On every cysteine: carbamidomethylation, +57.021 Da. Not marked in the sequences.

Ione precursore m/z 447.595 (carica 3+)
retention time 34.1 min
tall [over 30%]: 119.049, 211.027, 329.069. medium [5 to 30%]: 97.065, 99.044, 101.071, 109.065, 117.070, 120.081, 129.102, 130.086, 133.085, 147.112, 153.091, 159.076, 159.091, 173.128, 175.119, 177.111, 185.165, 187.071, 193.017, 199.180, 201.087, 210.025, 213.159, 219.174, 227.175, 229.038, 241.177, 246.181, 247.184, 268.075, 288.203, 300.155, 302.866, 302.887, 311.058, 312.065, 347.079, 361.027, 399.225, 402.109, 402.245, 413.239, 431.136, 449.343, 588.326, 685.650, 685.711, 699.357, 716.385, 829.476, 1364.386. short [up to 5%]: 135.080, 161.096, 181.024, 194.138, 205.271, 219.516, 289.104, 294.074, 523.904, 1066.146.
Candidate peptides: {"DALLVIQWNIR": 0.99}
Mods: none
Elemental formula: C62H101N17O16
Matched intensity: 21%
Cleavages seen: 9 of 10
Protein match: Myosin-6 (Myh6, Q02566)
Location: 811-821
Species: Mus musculus
Order not fixed by the main ion series: D1-A2
Annotated peaks:
- 175.12: y1
- 288.20: y2
- 402.25: y3
- 588.33: y4
- 716.39: y5
- 829.48: y6
- 187.07: b2
- 300.16: b3
- 413.24: b4
- 699.36: y5-NH3
- 159.08: a2
- 101.07: imm(Q)
- 159.09: imm(W)

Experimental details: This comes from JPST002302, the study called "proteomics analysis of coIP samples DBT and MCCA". The biological source of the sample is Mus musculus. Protein digestion was performed with trypsin. Fragmentation: HCD; instrument: Q Exactive.